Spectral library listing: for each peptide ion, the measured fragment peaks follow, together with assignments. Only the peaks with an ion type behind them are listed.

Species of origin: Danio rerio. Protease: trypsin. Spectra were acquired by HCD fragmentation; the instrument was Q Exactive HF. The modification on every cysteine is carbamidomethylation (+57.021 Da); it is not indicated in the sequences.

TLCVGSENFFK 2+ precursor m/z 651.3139
m/z 120.081, intensità 0.363 [immonium F]
m/z 129.102, intensità 0.221 [y1-18]
m/z 130.087, intensità 0.149 [y1-17]
m/z 133.044, intensità 0.433 [immonium C(cam)]
m/z 147.114, intensità 0.265 [y1]
m/z 187.144, intensità 1.000 [a2]
m/z 215.139, intensità 0.316 [b2]
m/z 375.172, intensità 0.148 [b3]
m/z 555.301, intensità 0.080 [y4]
m/z 771.380, intensità 0.070 [y6]
m/z 828.391, intensità 0.723 [y7]
m/z 927.465, intensità 0.350 [y8]
m/z 1070.450, intensità 0.065 [y9-17]
Conf.: high, 99%

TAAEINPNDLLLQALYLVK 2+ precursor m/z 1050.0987
m/z 129.103, intensità 0.159 [y1-18]
m/z 147.113, intensità 0.218 [y1]
m/z 173.093, intensità 0.313 [b2]
m/z 244.130, intensità 0.370 [b3]
m/z 345.179, intensità 0.150 [a4]
m/z 373.172, intensità 0.770 [b4]
m/z 486.260, intensità 0.226 [b5]
m/z 522.336, intensità 0.153 [y4]
m/z 706.452, intensità 0.211 [y6]
m/z 834.516, intensità 0.206 [y7]
m/z 947.600, intensità 0.242 [y8]
m/z 1499.891, intensità 1.000 [y13]
m/z 1613.933, intensità 0.446 [y14]
Conf.: fairly high, 90%